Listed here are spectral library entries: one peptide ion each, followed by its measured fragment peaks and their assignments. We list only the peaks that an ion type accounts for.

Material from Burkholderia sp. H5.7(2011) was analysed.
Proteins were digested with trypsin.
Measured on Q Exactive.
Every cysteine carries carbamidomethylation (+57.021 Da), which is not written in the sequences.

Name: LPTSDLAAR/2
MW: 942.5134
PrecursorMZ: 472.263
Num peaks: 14
70.066 100 immonium P
74.061 2 immonium T
86.097 79 immonium L/I
171.113 13 int. PT-CO
175.118 14 y1
183.149 10 a2
199.107 11 int. PT
211.144 3 b2
317.190 2 y3
415.720 44 y8 2+
430.277 8 y4
632.333 29 y6
733.382 38 y7
830.433 13 y8
Conf.: confident

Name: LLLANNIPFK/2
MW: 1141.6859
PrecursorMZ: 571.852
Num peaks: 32
84.081 3 immonium K-NH3
86.097 100 immonium L/I
87.056 2 immonium N
120.081 3 immonium F
129.102 4 y1-H2O
130.087 3 y1-NH3
147.113 8 y1
157.134 5 int. LA-CO
183.149 1 int. IP-CO
185.129 5 int. LA
186.088 2 int. AN
199.181 70 a2
211.145 1 int. IP
217.134 5 int. PF-CO
227.176 38 b2
228.135 1 int. NI
229.094 4 int. NN
245.129 5 int. PF
294.181 6 y2
298.213 1 int. LLA
299.171 2 int. LAN
300.130 6 int. ANN
340.260 3 b3
342.176 2 int. NNI
373.223 2 y3-H2O
391.234 51 y3
413.214 10 int. LANN
504.323 3 y4
618.359 1 y5
732.404 6 y6
803.440 10 y7
916.526 7 y8
Conf.: confident

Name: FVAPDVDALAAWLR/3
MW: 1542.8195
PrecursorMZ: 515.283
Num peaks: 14
120.080 29 immonium F
175.119 10 y1
219.150 32 a2
247.145 13 b2
427.186 31 int. PDVD
474.285 35 y3
498.219 19 int. PDVDA
530.264 11 b5
545.319 44 y4
616.358 100 y5
729.437 12 y6
744.361 11 b7
815.400 10 b8
915.493 11 y8
Conf.: confident